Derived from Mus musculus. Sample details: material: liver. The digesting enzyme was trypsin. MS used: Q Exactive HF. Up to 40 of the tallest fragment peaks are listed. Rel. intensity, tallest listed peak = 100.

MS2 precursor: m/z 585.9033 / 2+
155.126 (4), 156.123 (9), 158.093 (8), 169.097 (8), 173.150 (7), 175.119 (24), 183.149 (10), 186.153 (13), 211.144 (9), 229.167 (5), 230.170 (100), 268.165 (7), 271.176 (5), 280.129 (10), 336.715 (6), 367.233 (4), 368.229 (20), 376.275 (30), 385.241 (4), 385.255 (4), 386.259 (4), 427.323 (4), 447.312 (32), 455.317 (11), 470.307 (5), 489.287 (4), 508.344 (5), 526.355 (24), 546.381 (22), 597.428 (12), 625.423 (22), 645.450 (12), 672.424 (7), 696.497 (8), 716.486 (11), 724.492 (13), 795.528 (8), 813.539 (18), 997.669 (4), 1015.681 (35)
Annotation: 376.275 y1 +K(tmt) | 447.312 y2 +A | 546.381 y3 +V | 645.450 y4 +V | 716.486 y5 +A | 813.539 y6 +P | 455.317 b2 +K(tmt)P | 526.355 b3 +A | 625.423 b4 +V | 724.492 b5 +V | 795.528 b6 +A | 508.344 b3-H2O | 427.323 a2 | 597.428 a4 | 696.497 a5 | 268.165 int PAV | 367.233 int PAVV | 230.170 cleaved tag
Matches:
1) K(tmt)PAVVAK(tmt) (75%)
2) (tmt)-KPAVVAK(tmt) (15%)
The fragments leave the site open.
Precursor neutral mass: 1169.792 Da